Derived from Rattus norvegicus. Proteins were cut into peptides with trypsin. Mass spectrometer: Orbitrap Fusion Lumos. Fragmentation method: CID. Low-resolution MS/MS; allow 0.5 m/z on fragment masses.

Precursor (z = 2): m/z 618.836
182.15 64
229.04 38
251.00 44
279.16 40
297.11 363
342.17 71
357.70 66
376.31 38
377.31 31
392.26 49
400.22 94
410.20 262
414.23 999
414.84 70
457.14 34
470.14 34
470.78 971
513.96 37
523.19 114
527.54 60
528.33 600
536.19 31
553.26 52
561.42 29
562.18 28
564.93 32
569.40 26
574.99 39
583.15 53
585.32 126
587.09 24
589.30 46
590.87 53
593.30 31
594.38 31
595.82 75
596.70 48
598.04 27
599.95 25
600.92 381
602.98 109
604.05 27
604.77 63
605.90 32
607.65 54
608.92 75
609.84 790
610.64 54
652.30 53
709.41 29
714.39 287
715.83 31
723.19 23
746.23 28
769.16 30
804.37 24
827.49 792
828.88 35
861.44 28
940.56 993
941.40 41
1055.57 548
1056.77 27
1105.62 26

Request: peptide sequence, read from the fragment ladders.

Converting the precursor at m/z 618.836 (2+) to neutral mass gives 1235.657 Da.

y-ion series, C-terminus onward, starting at 19.018 (water plus a proton):
y1 182.15: +163.13 = Y
y2 297.11: +114.96 = D
y3 410.20: +113.09 = L/I
y4 523.19: +112.99 = L/I
y5 652.30: +129.11 = E
Gap between the last y ion and the whole peptide (MH+): 584.36 = residues left unassigned

With a proton (1.007) as the starting point, the b ladder from the N-terminus reads:
b ion 585.32: +584.31 = residues left unassigned
b ion 714.39: +129.07 = E
b ion 827.49: +113.10 = L/I
b ion 940.56: +113.07 = L/I
b ion 1055.57: +115.01 = D
Last b ion to whole peptide (MH+, less water): 163.08 = Y

Result: [584.31]ELLDY, incomplete where a mass is shown. Each L may be isoleucine.

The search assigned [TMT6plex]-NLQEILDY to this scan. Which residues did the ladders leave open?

[TMT6plex]-NLQ accounts for the 584.31 gap (calc. 584.349).
Peptide mass: 1235.660 Da (calculated).

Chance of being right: 99%
Matched peaks:
182.15: y1
279.16: y2-H2O
297.11: y2
392.26: y3-H2O
410.20: y3
523.19: y4
585.32: b3
609.84: p-H2O²⁺
652.30: y5
714.39: b4
827.49: b5
940.56: b6
941.40: b6 iso1
1055.57: b7